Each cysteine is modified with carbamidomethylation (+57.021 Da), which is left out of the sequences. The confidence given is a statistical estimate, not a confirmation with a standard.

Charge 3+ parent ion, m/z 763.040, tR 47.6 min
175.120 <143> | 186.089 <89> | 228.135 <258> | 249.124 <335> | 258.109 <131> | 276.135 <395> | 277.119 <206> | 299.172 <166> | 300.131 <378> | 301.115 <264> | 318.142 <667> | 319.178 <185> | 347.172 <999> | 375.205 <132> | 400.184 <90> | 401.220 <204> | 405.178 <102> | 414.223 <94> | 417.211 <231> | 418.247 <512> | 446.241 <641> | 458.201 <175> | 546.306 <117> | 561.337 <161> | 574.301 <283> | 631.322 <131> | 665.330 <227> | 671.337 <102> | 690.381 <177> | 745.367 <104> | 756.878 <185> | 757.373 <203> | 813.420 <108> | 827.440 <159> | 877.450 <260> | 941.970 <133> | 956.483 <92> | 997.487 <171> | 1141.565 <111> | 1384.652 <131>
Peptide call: FEQEGALKNEGQEHESLSVR, very high, 99%
Formula: C96H151N29O36
Theoretical neutral mass: 2286.0877 Da
Share of listed intensity explained: 34%
Bonds covered: 12 of 19
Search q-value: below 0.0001
Interpreted peaks: {"175.120": "y1", "249.124": "a2", "258.109": "internal-EGA", "277.119": "b2", "301.115": "internal-NEG", "405.178": "b3", "414.223": "y7++", "561.337": "y5", "690.381": "y6", "756.878": "y13++", "757.373": "y13++ isotope", "813.420": "y14++", "827.440": "y7", "877.450": "y16++", "941.970": "y17++", "956.483": "y8", "997.487": "y18-NH3++", "1141.565": "y10", "1384.652": "y12"}

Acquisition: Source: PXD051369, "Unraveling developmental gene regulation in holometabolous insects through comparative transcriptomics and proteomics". The specimen is from Bombyx mori. The proteins underwent trypsin digestion. Mass spectrometer: Orbitrap Exploris 480. Fragmentation method: HCD.